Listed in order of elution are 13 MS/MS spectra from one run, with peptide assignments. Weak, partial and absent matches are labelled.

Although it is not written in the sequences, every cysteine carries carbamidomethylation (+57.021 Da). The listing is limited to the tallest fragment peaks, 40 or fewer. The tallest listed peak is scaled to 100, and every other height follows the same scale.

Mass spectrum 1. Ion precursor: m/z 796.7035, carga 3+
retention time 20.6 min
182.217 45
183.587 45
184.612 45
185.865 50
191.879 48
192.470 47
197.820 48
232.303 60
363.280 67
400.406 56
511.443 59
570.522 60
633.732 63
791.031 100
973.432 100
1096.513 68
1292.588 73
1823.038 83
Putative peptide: SAQRPGTSSSHQESNAEREMAK
Match confidence: uncertain, 60%
Also possible: none
Annotated peaks:
| m/z | ion |
|---|---|
| 1292.588 | y11 |
| 973.432 | y18^2 |
| 1096.513 | b11 |
| 791.031 | precursor-17^3 |

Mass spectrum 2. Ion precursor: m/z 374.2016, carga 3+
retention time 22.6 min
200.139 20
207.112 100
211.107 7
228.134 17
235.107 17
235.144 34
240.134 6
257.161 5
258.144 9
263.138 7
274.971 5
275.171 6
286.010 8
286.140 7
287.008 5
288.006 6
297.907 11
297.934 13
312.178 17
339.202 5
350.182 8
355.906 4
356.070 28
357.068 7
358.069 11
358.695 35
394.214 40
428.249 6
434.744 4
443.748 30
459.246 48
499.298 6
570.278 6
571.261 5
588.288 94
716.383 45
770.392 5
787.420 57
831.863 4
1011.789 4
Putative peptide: AYVAKEFHR
Match confidence: secure, 99%
Also possible: none
Monoisotopic mass: 1119.5825 Da | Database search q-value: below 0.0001
Annotated peaks:
| m/z | ion |
|---|---|
| 312.178 | y2 +HR |
| 459.246 | y3 +F |
| 588.288 | y4 +E |
| 716.383 | y5 +K |
| 358.695 | y5^2 |
| 787.420 | y6 +A |
| 394.214 | y6^2 |
| 443.748 | y7^2 +V |
| 235.107 | b2 +AY |
| 570.278 | y4-18 |
| 571.261 | y4-17 |
| 350.182 | y5-17^2 |
| 770.392 | y6-17 |
| 434.744 | y7-18^2 |
| 207.112 | a2 |
| 200.139 | AK internal |
| 235.144 | YV-28 internal |
| 240.134 | KE-18 internal |
| 258.144 | KE internal |
| 263.138 | YV internal |
| 428.249 | VAKE internal |

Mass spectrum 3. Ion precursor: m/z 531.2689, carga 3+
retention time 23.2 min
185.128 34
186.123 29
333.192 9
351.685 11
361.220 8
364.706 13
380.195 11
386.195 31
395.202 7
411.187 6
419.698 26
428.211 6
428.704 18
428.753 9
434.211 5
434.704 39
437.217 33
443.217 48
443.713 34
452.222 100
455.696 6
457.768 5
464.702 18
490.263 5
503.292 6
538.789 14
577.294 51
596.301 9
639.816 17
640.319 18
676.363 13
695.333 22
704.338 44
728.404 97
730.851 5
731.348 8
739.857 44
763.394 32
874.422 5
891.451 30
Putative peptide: LAESDGKQSVSESVR
Match confidence: secure, 99%
Also possible: none
Monoisotopic mass: 1590.7849 Da | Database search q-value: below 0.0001
Annotated peaks:
| m/z | ion |
|---|---|
| 361.220 | y3 +SVR |
| 490.263 | y4 +E |
| 577.294 | y5 +S |
| 676.363 | y6 +V |
| 763.394 | y7 +S |
| 891.451 | y8 +Q |
| 538.789 | y10^2 +GK |
| 596.301 | y11^2 +D |
| 639.816 | y12^2 +S |
| 704.338 | y13^2 +E |
| 739.857 | y14^2 +A |
| 185.128 | b2 +LA |
| 874.422 | y8-17 |
| 695.333 | y13-18^2 |
| 730.851 | y14-18^2 |
| 731.348 | y14-17^2 |
| 186.123 | GK internal |
| 640.319 | y12^2 isotope |

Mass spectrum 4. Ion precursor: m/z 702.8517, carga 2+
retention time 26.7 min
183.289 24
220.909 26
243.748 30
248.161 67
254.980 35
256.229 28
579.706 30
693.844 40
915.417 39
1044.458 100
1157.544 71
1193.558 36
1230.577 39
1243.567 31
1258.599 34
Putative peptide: AEDQSRIDELTK
Match confidence: probable, 90%
Also possible: none
Monoisotopic mass: 1403.6892 Da | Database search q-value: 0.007
Annotated peaks:
| m/z | ion |
|---|---|
| 248.161 | y2 +TK |
| 915.417 | b8 |
| 1044.458 | b9 +E |
| 1157.544 | b10 +L |
| 1258.599 | b11 +T |
| 693.844 | precursor-18^2 |

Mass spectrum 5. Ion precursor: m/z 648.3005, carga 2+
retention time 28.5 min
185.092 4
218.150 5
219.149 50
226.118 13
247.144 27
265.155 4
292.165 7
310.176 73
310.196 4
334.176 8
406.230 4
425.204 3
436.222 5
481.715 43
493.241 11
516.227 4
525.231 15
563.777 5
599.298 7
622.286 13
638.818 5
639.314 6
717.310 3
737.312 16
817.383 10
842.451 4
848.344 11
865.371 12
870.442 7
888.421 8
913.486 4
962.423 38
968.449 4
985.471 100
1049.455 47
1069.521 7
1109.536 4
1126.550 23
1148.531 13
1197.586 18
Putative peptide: FVSPQDGESMAK
Match confidence: secure, 99%
Also possible: none
Monoisotopic mass: 1294.5864 Da | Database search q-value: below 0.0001
Annotated peaks:
| m/z | ion |
|---|---|
| 218.150 | y2 +AK |
| 436.222 | y4 +SM |
| 622.286 | y6 +GE |
| 737.312 | y7 +D |
| 865.371 | y8 +Q |
| 962.423 | y9 +P |
| 481.715 | y9^2 |
| 1049.455 | y10 +S |
| 525.231 | y10^2 |
| 1148.531 | y11 +V |
| 247.144 | b2 +FV |
| 334.176 | b3 +S |
| 848.344 | y8-17 |
| 516.227 | y10-18^2 |
| 219.149 | a2 |
| 185.092 | SP internal |
| 226.118 | PQ internal |

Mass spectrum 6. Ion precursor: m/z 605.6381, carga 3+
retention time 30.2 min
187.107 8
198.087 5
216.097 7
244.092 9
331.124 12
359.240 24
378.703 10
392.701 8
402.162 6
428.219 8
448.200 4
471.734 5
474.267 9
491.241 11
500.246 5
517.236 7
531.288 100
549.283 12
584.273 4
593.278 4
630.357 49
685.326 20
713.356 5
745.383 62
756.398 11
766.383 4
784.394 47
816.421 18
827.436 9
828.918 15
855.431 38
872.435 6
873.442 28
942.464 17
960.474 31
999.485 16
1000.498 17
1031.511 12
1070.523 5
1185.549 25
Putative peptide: ASSDRPAVASGADVGDALR
Match confidence: secure, 99%
Also possible: none
Monoisotopic mass: 1813.8919 Da | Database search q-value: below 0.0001
Annotated peaks:
| m/z | ion |
|---|---|
| 359.240 | y3 +ALR |
| 474.267 | y4 +D |
| 531.288 | y5 +G |
| 630.357 | y6 +V |
| 745.383 | y7 +D |
| 816.421 | y8 +A |
| 873.442 | y9 +G |
| 960.474 | y10 +S |
| 1031.511 | y11 +A |
| 828.918 | y17^2 |
| 872.435 | y18^2 +S |
| 517.236 | b5 |
| 685.326 | b7 +PA |
| 784.394 | b8 +V |
| 392.701 | b8^2 |
| 855.431 | b9 +A |
| 428.219 | b9^2 |
| 942.464 | b10 +S |
| 471.734 | b10^2 |
| 999.485 | b11 +G |
| 500.246 | b11^2 |
| 1070.523 | b12 +A |
| 1185.549 | b13 +D |
| 593.278 | b13^2 |
| 766.383 | b8-18 |
| 491.241 | b11-18^2 |
| 584.273 | b13-18^2 |
| 756.398 | a8 |
| 827.436 | a9 |
| 198.087 | ASG-18 internal |
| 216.097 | ASG internal |
| 244.092 | GAD internal |
| 331.124 | SGAD internal |

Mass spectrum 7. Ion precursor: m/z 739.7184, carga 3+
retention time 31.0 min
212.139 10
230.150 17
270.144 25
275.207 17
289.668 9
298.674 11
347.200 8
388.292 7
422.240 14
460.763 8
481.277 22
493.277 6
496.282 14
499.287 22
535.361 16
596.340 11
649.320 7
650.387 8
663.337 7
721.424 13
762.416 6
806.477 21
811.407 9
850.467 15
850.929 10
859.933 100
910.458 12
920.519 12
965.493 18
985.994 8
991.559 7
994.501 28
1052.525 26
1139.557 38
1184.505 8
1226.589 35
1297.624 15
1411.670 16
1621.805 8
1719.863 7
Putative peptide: KTPATPPINASSSDEADFIKK
Match confidence: secure, 99%
Also possible: none
Monoisotopic mass: 2216.1325 Da | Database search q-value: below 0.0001
Annotated peaks:
| m/z | ion |
|---|---|
| 275.207 | y2 +KK |
| 388.292 | y3 +I |
| 535.361 | y4 +F |
| 650.387 | y5 +D |
| 721.424 | y6 +A |
| 850.467 | y7 +E |
| 965.493 | y8 +D |
| 1052.525 | y9 +S |
| 1139.557 | y10 +S |
| 1226.589 | y11 +S |
| 1297.624 | y12 +A |
| 649.320 | y12^2 |
| 1411.670 | y13 +N |
| 1621.805 | y15 +PI |
| 811.407 | y15^2 |
| 859.933 | y16^2 +P |
| 910.458 | y17^2 +T |
| 994.501 | y19^2 +PA |
| 663.337 | y19^3 |
| 230.150 | b2 +KT |
| 499.287 | b5 +PAT |
| 596.340 | b6 +P |
| 298.674 | b6^2 |
| 347.200 | b7^2 +P |
| 806.477 | b8 +I |
| 920.519 | b9 +N |
| 460.763 | b9^2 |
| 991.559 | b10 +A |
| 496.282 | b10^2 |
| 850.929 | y16-18^2 |
| 985.994 | y19-17^2 |
| 212.139 | b2-18 |
| 481.277 | b5-18 |
| 289.668 | b6-18^2 |
| 270.144 | TPA internal |
| 422.240 | PPIN internal |
| 493.277 | PPINA internal |

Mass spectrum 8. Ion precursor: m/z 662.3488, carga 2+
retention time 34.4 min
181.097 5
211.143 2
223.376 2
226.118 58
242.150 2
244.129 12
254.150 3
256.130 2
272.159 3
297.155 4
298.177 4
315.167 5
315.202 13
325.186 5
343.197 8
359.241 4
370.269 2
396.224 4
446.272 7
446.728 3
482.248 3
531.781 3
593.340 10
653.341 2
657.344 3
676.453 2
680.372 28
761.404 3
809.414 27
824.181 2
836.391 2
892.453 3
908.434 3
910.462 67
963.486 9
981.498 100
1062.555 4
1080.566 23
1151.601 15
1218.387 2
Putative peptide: ATAVATESFSAIR
Match confidence: secure, 99%
Also possible: none
Monoisotopic mass: 1322.6830 Da | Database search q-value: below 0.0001
Annotated peaks:
| m/z | ion |
|---|---|
| 359.241 | y3 +AIR |
| 446.272 | y4 +S |
| 593.340 | y5 +F |
| 680.372 | y6 +S |
| 809.414 | y7 +E |
| 910.462 | y8 +T |
| 981.498 | y9 +A |
| 1080.566 | y10 +V |
| 1151.601 | y11 +A |
| 244.129 | b3 +ATA |
| 343.197 | b4 +V |
| 892.453 | y8-18 |
| 446.728 | y8-18^2 |
| 963.486 | y9-18 |
| 482.248 | y9-18^2 |
| 1062.555 | y10-18 |
| 531.781 | y10-18^2 |
| 226.118 | b3-18 |
| 325.186 | b4-18 |
| 396.224 | b5-18 |
| 315.202 | a4 |
| 653.341 | precursor-18^2 |
| 242.150 | AVA internal |
| 254.150 | TAV-18 internal |
| 272.159 | TAV internal |

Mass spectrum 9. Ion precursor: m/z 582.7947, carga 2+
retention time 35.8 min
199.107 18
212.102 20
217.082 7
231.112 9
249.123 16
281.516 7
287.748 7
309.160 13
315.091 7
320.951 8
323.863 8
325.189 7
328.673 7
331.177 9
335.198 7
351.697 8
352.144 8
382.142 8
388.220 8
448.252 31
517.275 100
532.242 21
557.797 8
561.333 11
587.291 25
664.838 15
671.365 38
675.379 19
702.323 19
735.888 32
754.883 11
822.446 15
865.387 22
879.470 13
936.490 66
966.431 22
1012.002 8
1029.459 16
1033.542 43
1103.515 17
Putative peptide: MPGGFNITTAR
Match confidence: secure, 99%
Also possible: none
Monoisotopic mass: 1163.5757 Da | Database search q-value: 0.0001
Annotated peaks:
| m/z | ion |
|---|---|
| 448.252 | y4 |
| 561.333 | y5 +I |
| 675.379 | y6 +N |
| 822.446 | y7 +F |
| 879.470 | y8 +G |
| 936.490 | y9 +G |
| 1033.542 | y10 +P |
| 517.275 | y10^2 |
| 212.102 | PGG internal |

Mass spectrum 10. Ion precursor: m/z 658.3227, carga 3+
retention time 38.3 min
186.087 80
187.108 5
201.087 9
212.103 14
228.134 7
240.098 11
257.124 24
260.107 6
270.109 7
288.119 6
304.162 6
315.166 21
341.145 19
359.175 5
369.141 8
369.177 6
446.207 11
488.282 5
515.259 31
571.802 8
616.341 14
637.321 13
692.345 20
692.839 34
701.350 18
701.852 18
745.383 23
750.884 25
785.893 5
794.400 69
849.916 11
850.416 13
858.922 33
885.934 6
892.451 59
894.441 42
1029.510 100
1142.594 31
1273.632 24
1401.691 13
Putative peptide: ANAESVQMIHFEQAIER
Match confidence: secure, 99%
Also possible: none
Monoisotopic mass: 1971.9473 Da | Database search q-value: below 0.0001
Annotated peaks:
| m/z | ion |
|---|---|
| 304.162 | y2 +ER |
| 488.282 | y4 +AI |
| 616.341 | y5 +Q |
| 745.383 | y6 +E |
| 892.451 | y7 +F |
| 1029.510 | y8 +H |
| 515.259 | y8^2 |
| 1142.594 | y9 +I |
| 571.802 | y9^2 |
| 1273.632 | y10 +M |
| 637.321 | y10^2 |
| 1401.691 | y11 +Q |
| 701.350 | y11^2 |
| 750.884 | y12^2 +V |
| 794.400 | y13^2 +S |
| 858.922 | y14^2 +E |
| 894.441 | y15^2 +A |
| 186.087 | b2 +AN |
| 257.124 | b3 +A |
| 692.345 | y11-18^2 |
| 692.839 | y11-17^2 |
| 785.893 | y13-17^2 |
| 849.916 | y14-18^2 |
| 850.416 | y14-17^2 |
| 885.934 | y15-17^2 |
| 240.098 | b3-17 |
| 369.141 | b4-17 |
| 187.108 | SV internal |
| 201.087 | AE internal |
| 228.134 | VQ internal |
| 260.107 | QM internal |
| 270.109 | AES-18 internal |
| 288.119 | AES internal |
| 315.166 | SVQ internal |
| 359.175 | VQM internal |
| 446.207 | SVQM internal |
| 701.852 | y11^2 isotope |

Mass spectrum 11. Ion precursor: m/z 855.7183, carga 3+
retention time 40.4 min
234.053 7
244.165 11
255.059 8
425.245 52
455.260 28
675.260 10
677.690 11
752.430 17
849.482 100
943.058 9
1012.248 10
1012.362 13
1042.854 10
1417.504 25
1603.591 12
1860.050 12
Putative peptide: KPDDWDDEEDGDWIPPTVPNPK
Match confidence: probable, 90%
Also possible: none
Monoisotopic mass: 2564.1343 Da | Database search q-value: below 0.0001
Annotated peaks:
| m/z | ion |
|---|---|
| 244.165 | y2 +PK |
| 455.260 | y4 +PN |
| 752.430 | y7 +PTV |
| 849.482 | y8 +P |
| 425.245 | y8^2 |
| 1417.504 | b12 |
| 1603.591 | b13 +W |

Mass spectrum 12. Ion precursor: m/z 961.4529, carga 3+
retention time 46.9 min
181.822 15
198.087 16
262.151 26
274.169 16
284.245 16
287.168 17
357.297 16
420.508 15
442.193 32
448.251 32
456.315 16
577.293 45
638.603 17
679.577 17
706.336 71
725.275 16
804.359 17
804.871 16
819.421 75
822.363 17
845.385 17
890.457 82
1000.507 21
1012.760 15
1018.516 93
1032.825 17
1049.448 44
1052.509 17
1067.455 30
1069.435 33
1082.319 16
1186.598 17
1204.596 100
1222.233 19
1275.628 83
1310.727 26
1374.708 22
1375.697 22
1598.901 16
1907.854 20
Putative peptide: GTGVGATDYSGTPSEQVAWQALEESVSR
Match confidence: probable, 90%
Also possible: none
Monoisotopic mass: 2881.3366 Da | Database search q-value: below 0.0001
Annotated peaks:
| m/z | ion |
|---|---|
| 262.151 | y2 +SR |
| 448.251 | y4 +SV |
| 577.293 | y5 +E |
| 706.336 | y6 +E |
| 819.421 | y7 +L |
| 890.457 | y8 +A |
| 1018.516 | y9 +Q |
| 1204.596 | y10 +W |
| 1275.628 | y11 +A |
| 1374.708 | y12 +V |
| 822.363 | b9 |
| 1067.455 | b12 +SGT |
| 1000.507 | y9-18 |
| 198.087 | b3-18 |
| 804.359 | b9-18 |
| 1049.448 | b12-18 |
| 442.193 | PSEQ internal |

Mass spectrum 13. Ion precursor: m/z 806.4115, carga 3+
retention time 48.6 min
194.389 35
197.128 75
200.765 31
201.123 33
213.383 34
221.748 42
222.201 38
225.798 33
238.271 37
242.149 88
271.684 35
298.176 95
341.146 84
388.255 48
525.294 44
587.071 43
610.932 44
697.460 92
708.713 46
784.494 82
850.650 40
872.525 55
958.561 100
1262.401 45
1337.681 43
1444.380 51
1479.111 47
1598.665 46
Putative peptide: AGLFYELQYDTSASSSPVLIGAK
Match confidence: uncertain, 60%
Also possible: none
Annotated peaks:
| m/z | ion |
|---|---|
| 388.255 | y4 |
| 697.460 | y7 +PVL |
| 784.494 | y8 +S |
| 958.561 | y10 +SS |
| 242.149 | b3 +AGL |
| 201.123 | y2-17 |

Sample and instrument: In terms of species, the sample is from Thermochaetoides thermophila. Sample conditions: material: purified mitochondrial complex I. Protease for the digest: trypsin. Note that the data were acquired on Orbitrap Fusion Lumos with HCD fragmentation.